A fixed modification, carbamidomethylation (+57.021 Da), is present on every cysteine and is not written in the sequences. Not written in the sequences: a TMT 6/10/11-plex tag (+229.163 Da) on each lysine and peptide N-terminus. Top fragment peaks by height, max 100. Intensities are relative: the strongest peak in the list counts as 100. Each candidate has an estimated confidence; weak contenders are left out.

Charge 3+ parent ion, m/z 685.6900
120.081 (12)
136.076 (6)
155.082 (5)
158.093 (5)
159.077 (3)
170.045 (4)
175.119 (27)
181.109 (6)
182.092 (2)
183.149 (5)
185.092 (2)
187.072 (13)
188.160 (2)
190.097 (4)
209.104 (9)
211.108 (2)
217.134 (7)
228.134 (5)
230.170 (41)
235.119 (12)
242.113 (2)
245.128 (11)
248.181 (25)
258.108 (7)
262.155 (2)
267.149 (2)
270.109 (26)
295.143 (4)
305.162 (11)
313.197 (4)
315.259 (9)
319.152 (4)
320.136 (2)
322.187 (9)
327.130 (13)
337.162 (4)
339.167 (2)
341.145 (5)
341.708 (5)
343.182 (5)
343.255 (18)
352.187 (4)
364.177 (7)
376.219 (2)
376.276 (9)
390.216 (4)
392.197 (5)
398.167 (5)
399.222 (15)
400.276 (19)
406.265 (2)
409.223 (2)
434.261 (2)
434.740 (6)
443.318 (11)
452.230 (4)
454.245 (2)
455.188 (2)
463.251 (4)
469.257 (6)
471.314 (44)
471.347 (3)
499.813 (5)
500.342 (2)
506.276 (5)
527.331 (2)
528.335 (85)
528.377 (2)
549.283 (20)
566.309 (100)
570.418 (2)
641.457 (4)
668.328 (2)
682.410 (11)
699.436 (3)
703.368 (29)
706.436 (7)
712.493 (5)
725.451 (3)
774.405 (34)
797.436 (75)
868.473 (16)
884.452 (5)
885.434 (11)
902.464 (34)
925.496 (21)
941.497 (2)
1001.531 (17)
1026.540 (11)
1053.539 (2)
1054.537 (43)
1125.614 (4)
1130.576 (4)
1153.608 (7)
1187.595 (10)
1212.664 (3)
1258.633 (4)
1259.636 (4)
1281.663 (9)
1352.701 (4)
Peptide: LGAGPGDAGEVQAHPFFR
Probability: 99%
Bonds covered: 16 of 17 | From protein: Ribosomal protein S6 kinase beta-1 (RPS6KB1, P23443) | Observed mass: 2054.048 Da
Marked peaks: {"120.081": "imm. F", "155.082": "int. GP", "158.093": "y(1)-NH3", "159.077": "int. DA-CO", "175.119": "y(1)", "181.109": "int. AH-CO", "187.072": "int. DA", "209.104": "int. AH", "217.134": "int. PF-CO", "228.134": "int. VQ", "230.170": "intact tag", "235.119": "int. HP", "245.128": "int. PF", "258.108": "int. AGE", "267.149": "int. FF-CO", "270.109": "int. PGD", "295.143": "int. FF", "305.162": "y(2)-NH3", "315.259": "a(1)", "322.187": "y(2)", "327.130": "int. GPGD", "337.162": "int. QAH", "341.145": "int. PGDA", "343.255": "b(1)", "352.187": "y(5)²⁺", "392.197": "int. PFF", "398.167": "int. PGDAG", "400.276": "b(2)", "443.318": "a(3)", "452.230": "y(3)-NH3", "469.257": "y(3)", "471.314": "b(3)", "500.342": "a(4)", "528.335": "b(4)", "549.283": "y(4)-NH3", "566.309": "y(4)", "682.410": "b(6)", "703.368": "y(5)", "774.405": "y(6)", "797.436": "b(7)", "868.473": "b(8)", "885.434": "y(7)-NH3", "902.464": "y(7)", "925.496": "b(9)", "1001.531": "y(8)", "1026.540": "a(10)", "1054.537": "b(10)", "1125.614": "a(11)", "1130.576": "y(9)", "1153.608": "b(11)", "1187.595": "y(10)", "1258.633": "y(11)", "1259.636": "y(11) M+1", "1281.663": "b(12)", "1352.701": "b(13)"}

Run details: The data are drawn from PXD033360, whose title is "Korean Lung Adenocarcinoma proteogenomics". Source species: Homo sapiens. Conditions of this sample: material: lung tissue; clinical group: never-smoker lung adenocarcinoma without EGFR or ALK alteration; extract: tryptic peptides, high-pH reversed-phase fraction, global proteome; fraction: 21. Enzymatic digestion was performed using trypsin. Acquisition details: instrument Q Exactive, fragmentation HCD.